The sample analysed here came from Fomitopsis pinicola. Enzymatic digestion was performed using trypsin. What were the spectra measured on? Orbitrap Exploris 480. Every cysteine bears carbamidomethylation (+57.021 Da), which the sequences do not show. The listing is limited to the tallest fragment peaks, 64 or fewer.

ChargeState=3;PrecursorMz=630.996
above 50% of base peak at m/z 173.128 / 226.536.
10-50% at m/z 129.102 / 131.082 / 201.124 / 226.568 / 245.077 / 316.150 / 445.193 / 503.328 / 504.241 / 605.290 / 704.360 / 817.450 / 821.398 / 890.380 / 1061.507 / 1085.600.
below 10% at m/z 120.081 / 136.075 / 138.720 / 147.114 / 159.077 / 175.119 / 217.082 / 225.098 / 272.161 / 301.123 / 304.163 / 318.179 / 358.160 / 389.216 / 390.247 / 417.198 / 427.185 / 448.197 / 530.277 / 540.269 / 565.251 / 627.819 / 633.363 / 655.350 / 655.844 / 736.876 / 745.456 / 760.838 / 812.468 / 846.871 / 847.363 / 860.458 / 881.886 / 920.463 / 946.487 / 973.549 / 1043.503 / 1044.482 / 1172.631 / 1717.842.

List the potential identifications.
- SAIFYHSPDQLEISKR, probability 99%

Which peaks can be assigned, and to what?
120.081 is F immonium, 131.082 is a2+, 136.075 is Y immonium, 159.077 is b2+, 175.119 is y1+, 272.161 is b3+, 390.247 is y3+, 503.328 is y4+, 565.251 is b10-NH3++, 655.350 is y11++, 736.876 is y12++, 745.456 is y6+, 1085.600 is y9+, 1172.631 is y10+

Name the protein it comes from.
peptide-methionine (S)-S-oxide reductase (FOMPIDRAFT_1023978, S8FNS7, Fomitopsis schrenkii), residues 108 to 123.